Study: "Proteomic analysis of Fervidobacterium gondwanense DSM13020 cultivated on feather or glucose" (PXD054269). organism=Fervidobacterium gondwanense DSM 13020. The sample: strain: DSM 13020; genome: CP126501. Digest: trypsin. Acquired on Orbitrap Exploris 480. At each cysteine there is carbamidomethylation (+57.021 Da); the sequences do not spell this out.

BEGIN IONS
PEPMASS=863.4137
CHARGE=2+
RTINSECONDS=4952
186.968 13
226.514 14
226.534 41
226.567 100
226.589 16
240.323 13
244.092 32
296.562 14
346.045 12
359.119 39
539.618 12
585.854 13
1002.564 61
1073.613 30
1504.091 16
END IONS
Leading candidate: DQDYMAPGVVLTSAMK (0.90)
Modified residues: none
Calculated monoisotopic mass: 1724.8113 Da
Matched intensity: 38%
Bond coverage: 4 of 15
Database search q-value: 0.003
Organism: Fervidobacterium gondwanense
Neutral mass: 1724.813 Da
Termini: one end was not made by the enzyme
Assignments:
244.092	b2
359.119	b3
1002.564	y10
1073.613	y11